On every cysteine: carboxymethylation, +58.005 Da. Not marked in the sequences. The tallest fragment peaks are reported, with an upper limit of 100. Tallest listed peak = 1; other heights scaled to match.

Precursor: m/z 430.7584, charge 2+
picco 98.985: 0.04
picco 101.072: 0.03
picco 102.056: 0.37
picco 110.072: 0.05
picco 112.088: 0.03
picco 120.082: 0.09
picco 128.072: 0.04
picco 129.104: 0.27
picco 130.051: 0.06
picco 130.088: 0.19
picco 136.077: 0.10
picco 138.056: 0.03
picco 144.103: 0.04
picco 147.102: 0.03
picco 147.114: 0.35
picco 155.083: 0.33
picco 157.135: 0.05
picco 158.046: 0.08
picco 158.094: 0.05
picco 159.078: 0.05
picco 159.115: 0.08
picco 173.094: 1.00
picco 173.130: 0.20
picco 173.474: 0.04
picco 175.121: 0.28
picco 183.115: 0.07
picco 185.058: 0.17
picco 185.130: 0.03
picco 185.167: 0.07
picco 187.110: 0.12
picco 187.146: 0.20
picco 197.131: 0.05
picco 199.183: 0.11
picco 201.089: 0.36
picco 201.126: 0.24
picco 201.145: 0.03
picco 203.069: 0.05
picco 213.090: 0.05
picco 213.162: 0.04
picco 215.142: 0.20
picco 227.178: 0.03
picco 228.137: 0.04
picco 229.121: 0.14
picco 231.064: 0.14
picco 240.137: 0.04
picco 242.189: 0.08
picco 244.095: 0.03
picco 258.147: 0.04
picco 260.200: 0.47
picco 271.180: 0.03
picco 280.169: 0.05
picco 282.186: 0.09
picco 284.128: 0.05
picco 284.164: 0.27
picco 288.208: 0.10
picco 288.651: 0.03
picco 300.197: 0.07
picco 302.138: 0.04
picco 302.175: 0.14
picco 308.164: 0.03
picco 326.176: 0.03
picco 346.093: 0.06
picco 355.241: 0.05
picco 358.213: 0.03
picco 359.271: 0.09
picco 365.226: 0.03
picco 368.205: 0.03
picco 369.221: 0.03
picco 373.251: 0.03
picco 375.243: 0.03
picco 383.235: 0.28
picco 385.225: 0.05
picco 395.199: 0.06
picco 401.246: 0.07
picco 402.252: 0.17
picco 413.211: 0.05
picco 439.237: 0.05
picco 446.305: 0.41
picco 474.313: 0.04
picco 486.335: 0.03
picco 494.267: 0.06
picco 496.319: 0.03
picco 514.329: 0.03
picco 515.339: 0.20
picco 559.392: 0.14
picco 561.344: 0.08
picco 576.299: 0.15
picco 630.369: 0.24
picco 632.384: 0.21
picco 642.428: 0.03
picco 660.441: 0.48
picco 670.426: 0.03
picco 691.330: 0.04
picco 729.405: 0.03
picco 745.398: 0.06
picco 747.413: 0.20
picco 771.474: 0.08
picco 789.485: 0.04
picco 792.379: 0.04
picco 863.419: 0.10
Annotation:
ion	m/z
y1 +K	147.114
y2 +L	260.200
y3 +V	359.271
y4 +S	446.305
y5 +L	559.392
y6 +T	660.441
y7 +E	789.485
b2 +AE	201.089
b3 +T	302.138
y1-H2O	129.104
y1-NH3	130.088
y2-H2O	242.189
y4-NH3^2	215.142
y6-H2O	642.428
y7-H2O	771.474
b3-H2O	284.128
a2	173.094
int. LSV-H2O	282.186
int. TLS-H2O	284.164
int. LSV	300.197
int. TLS	302.175
int. TLSV	401.246
immonium E	102.056
Match: AETLSVLK
Est. probability: 0.99
Formula: C38H69N9O13; Theoretical neutral mass: 859.5015 Da; Error: +0.9 ppm; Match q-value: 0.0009; Residues whose order the peaks leave open: none
Probably co-isolated: LSIIATDHTYR (3+), giving y1 175.121, b2 201.126, y3 439.237, y4 576.299, y5 691.330, y6 792.379, y7 863.419

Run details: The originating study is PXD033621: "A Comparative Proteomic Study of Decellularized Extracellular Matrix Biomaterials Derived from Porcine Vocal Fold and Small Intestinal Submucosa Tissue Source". The sample was taken from Sus scrofa. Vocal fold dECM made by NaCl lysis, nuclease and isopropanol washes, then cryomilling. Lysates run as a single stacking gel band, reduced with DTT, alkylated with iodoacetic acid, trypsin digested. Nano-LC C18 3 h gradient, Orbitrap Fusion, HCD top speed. The protein sample was treated with trypsin for digestion. The instrument in this experiment was Orbitrap Fusion.